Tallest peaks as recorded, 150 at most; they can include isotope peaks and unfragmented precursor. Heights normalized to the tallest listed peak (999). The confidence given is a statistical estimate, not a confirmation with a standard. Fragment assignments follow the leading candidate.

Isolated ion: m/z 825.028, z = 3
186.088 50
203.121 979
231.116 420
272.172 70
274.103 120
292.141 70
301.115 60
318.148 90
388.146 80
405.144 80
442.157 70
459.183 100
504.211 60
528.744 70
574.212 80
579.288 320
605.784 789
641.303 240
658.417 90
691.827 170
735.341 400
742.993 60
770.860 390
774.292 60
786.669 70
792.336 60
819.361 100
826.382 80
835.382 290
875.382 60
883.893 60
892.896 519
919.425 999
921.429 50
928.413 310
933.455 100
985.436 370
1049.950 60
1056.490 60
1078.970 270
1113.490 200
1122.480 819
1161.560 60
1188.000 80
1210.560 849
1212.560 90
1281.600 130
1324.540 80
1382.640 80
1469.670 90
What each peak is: y_2 +PR = 272.172, y_5 +GSY = 579.288, y_8 +PQD = 919.425, y_9 +H = 1056.490, y_9^2+ = 528.744, y_11 +PG = 1210.560, y_11^2+ = 605.784, y_12 +A = 1281.600, y_12^2+ = 641.303, y_13 +T = 1382.640, y_13^2+ = 691.827, y_14 +S = 1469.670, y_14^2+ = 735.341, y_15^2+ +A = 770.860, y_16^2+ +E = 835.382, y_17^2+ +D = 892.896, y_18^2+ +A = 928.413, y_19^2+ +N = 985.436, y_20^2+ +E = 1049.950, b_2 +VM = 231.116, b_3 +S = 318.148, b_5 +GE = 504.211, y_17-H2O^2+ = 883.893, a_2 = 203.121, int. NA = 186.088, int. SGE = 274.103, int. PGH = 292.141, int. GEN = 301.115, int. SGEN = 388.146, int. MSGE = 405.144
Likeliest peptide: VMSGENADEASTAPGHPQDGSYPR [high, 99%]
Modified residues: none; Explained intensity: 76%; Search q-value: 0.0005; Protein match: Potassium voltage-gated channel subfamily A member 1 (Kcna1, P16388); Protein positions: 3-26; Protein's organism: Mus musculus; Observed mass: 2472.062 Da; Order not fixed by the main ion series: V1-M2, P14-G15, P17-D19, G20-Y22, P23-R24

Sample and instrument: Sample source (organism): Mus musculus. Experimental condition: material: brain. The protease here was trypsin. The spectra were recorded on Q Exactive.